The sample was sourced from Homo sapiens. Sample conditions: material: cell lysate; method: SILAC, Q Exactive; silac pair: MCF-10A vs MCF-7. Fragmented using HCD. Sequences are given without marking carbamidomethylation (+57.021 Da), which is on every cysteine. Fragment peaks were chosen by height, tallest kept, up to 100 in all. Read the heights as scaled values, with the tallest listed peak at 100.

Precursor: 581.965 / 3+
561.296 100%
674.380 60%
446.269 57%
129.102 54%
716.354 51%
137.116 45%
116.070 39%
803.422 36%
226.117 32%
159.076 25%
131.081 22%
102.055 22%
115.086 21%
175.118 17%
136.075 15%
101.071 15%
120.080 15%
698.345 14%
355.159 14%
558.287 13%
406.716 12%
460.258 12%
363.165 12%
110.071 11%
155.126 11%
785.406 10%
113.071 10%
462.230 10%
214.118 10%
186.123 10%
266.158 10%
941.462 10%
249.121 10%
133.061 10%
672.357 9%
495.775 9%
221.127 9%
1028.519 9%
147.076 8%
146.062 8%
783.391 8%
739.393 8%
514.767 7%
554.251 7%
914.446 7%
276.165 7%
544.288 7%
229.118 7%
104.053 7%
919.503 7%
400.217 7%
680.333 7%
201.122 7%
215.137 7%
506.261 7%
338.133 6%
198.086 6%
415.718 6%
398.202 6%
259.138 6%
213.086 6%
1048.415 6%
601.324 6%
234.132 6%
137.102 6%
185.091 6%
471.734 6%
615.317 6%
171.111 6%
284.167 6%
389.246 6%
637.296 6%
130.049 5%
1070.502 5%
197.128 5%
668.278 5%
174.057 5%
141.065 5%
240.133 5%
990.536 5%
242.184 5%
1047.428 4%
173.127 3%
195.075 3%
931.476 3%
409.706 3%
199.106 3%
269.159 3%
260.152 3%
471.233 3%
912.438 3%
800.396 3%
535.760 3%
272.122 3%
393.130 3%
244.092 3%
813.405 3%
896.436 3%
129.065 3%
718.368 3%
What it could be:
1) GTGTKVGDPQELN[Deamidated]GITR (confidence 99%)
Elemental formula: C72H122N22O28
Monoisotopic mass: 1742.8799 Da
Intensity explained: 56%
Cleavages seen: 11 of 16
Source protein: Fatty acid synthase (FASN, P49327)
Precursor neutral mass: 1742.873 Da
Ions assigned:
101.071,imm Q
102.055,imm E
131.081,a2
141.065,b2-H2O
159.076,b2
171.111,int. GI
175.118,y1
185.091,int. DP-CO
186.123,y3-H2O(2+)
197.128,int. IT-H2O
198.086,b3-H2O
201.122,int. LN[Deamidated]-CO
213.086,int. DP
214.118,b5-H2O(2+)
215.137,int. IT
226.117,int. PQ
229.118,int. LN[Deamidated]
259.138,y2-NH3
272.122,int. VGD
276.165,y2
355.159,int. PQE
389.246,y3
398.202,b9-H2O(2+)
400.217,int. KVGD
446.269,y4
462.230,b10-H2O(2+)
471.233,b10(2+)
506.261,y9-NH3(2+)
514.767,y9(2+)
535.760,b11(2+)
561.296,y5
601.324,b7
674.380,y6
698.345,b8-H2O
716.354,b8
785.406,y7-H2O
803.422,y7
813.405,b9
914.446,y8-NH3
931.476,y8
941.462,b10
1028.519,y9
1070.502,b11